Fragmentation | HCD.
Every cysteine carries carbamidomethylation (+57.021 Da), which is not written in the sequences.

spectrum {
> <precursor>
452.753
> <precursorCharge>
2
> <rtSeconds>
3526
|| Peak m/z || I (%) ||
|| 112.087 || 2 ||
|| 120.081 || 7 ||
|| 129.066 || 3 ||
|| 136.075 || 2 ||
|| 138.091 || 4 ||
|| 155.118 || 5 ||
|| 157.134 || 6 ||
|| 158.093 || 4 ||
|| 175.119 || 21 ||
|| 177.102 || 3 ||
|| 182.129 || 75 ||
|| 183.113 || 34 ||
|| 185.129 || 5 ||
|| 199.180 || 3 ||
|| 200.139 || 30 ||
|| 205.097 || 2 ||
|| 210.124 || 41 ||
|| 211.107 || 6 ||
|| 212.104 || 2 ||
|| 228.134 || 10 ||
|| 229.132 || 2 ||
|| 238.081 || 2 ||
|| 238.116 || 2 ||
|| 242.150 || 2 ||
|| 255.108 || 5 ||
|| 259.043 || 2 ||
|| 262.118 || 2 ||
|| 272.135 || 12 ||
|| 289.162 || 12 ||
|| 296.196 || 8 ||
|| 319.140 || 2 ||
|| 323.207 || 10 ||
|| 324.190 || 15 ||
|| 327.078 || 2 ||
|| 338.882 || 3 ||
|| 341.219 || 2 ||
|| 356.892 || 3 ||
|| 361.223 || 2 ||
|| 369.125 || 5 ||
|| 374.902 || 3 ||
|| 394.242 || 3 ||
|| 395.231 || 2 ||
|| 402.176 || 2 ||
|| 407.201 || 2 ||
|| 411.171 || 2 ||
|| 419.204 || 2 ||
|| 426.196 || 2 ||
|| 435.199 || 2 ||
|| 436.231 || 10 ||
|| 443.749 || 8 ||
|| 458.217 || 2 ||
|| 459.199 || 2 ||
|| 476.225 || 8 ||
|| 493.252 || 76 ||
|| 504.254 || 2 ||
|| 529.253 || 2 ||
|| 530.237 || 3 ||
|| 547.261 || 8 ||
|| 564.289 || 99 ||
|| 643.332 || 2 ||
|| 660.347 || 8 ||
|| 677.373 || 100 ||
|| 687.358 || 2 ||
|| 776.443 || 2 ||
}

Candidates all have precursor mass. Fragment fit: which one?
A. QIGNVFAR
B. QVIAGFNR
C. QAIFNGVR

Pick B, QVIAGFNR. Matched fragment ions of the b and y series: 3 for A, 9 for B and 2 for C.

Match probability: 99%
Fragment annotation:
m/z 112.087: R-NH3 immonium
m/z 120.081: F immonium
m/z 129.066: internal-AG
m/z 157.134: internal-IA-CO
m/z 158.093: y1-NH3
m/z 175.119: y1
m/z 177.102: internal-GF-CO
m/z 185.129: internal-IA
m/z 200.139: a2
m/z 205.097: internal-GF
m/z 210.124: b2-H2O
m/z 211.107: b2-NH3
m/z 228.134: b2
m/z 242.150: internal-IAG
m/z 262.118: internal-FN
m/z 272.135: y2-NH3
m/z 289.162: y2
m/z 319.140: internal-GFN
m/z 323.207: b3-H2O
m/z 324.190: b3-NH3
m/z 341.219: b3
m/z 394.242: b4-H2O
m/z 395.231: b4-NH3
m/z 419.204: y3-NH3
m/z 436.231: y3
m/z 443.749: parent-H2O^2
m/z 476.225: y4-NH3
m/z 493.252: y4
m/z 547.261: y5-NH3
m/z 564.289: y5
m/z 660.347: y6-NH3
m/z 677.373: y6
m/z 776.443: y7